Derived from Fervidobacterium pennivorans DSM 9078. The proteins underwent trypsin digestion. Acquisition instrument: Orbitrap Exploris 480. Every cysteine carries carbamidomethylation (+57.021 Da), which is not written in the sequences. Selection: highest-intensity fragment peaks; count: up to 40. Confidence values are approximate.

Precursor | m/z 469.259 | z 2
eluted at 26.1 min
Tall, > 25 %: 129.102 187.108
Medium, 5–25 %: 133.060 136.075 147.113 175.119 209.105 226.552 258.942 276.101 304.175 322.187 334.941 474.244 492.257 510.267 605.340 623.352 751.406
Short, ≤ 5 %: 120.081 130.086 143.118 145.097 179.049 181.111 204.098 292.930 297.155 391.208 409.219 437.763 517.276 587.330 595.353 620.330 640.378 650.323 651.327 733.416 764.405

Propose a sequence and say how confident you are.
HAISTIQPA (0.99)

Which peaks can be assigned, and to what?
[(187.108, "y2"), (209.105, "b2"), (492.257, "b5-H2O"), (510.267, "b5"), (322.187, "b3"), (605.340, "b6-H2O"), (304.175, "b3-H2O"), (623.352, "b6"), (751.406, "b7"), (297.155, "y3-H2O"), (409.219, "b4"), (595.353, "a6"), (181.111, "a2"), (391.208, "b4-H2O")]

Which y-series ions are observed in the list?
y2.

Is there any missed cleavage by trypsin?
None present.

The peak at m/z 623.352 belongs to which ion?
Assignment for m/z 623.352: b6, i.e. the first 6 residues (HAISTI), charge 1+.

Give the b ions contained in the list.
b2, b3, b4, b5, b6 and b7.